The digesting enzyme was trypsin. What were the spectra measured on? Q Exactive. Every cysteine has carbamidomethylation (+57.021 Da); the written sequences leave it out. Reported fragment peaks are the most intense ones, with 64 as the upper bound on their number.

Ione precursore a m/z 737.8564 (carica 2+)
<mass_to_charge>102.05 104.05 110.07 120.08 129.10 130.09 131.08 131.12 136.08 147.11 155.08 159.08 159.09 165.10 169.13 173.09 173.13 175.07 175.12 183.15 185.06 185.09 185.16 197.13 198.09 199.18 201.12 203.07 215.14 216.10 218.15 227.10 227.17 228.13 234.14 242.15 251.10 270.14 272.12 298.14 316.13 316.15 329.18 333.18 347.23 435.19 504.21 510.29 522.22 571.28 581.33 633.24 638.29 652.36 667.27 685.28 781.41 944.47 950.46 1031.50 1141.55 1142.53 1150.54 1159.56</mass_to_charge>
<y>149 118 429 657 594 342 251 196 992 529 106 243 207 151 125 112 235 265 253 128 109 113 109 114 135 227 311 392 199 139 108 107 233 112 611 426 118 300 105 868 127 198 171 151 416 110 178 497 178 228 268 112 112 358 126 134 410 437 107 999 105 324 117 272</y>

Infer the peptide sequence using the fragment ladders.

The precursor at m/z 737.8564 with charge 2+ has a neutral mass of 1473.698 Da.

y-ion ladder, read starting at the C-terminus, from H2O plus a proton (19.018):
y1 147.11: +128.09 = K
y2 234.14: +87.03 = S
y3 347.23: +113.09 = L/I
y4 510.29: +163.06 = Y
y5 581.33: +71.04 = A
y6 652.36: +71.03 = A
y7 781.41: +129.05 = E
y8 944.47: +163.06 = Y
y9 1031.50: +87.03 = S
y10 1159.56: +128.06 = Q
What remains between the final y ion and the whole peptide (MH+)? 315.15 = a gap of unknown composition

b ions, from the N-terminus, starting at a proton (1.007):
b2 203.07: +202.06 = a gap (could be A + M, or D + S, in either order)
b3 316.15: +113.08 = L/I

Partial sequence: [202.06]LQSYEAAYLSK. Any L could be I.

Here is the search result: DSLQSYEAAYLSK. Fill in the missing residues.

DS weighs 202.059, for the gap of 202.06.
Peptide mass: 1473.699 Da (calculated).

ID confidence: almost certain, 99%
Identified fragments: imm(E) = 102.05 | y1-H2O = 129.10 | y1-NH3 = 130.09 | imm(Y) = 136.08 | y1 = 147.11 | internal SL-CO = 173.13 | a2 = 175.07 | b2-H2O = 185.06 | internal QS-H2O = 198.09 | internal SL = 201.12 | b2 = 203.07 | internal QS = 216.10 | y2 = 234.14 | internal LQ = 242.15 | internal SY = 251.10 | internal EAA = 272.12 | b3-H2O = 298.14 | b3 = 316.15 | internal SLQ = 329.18 | y3 = 347.23 | internal YEAA = 435.19 | y4 = 510.29 | y10-H2O++ = 571.28 | y5 = 581.33 | y6 = 652.36 | y7 = 781.41 | y8 = 944.47 | y9 = 1031.50 | y10-H2O = 1141.55 | y10-NH3 = 1142.53 | y10 = 1159.56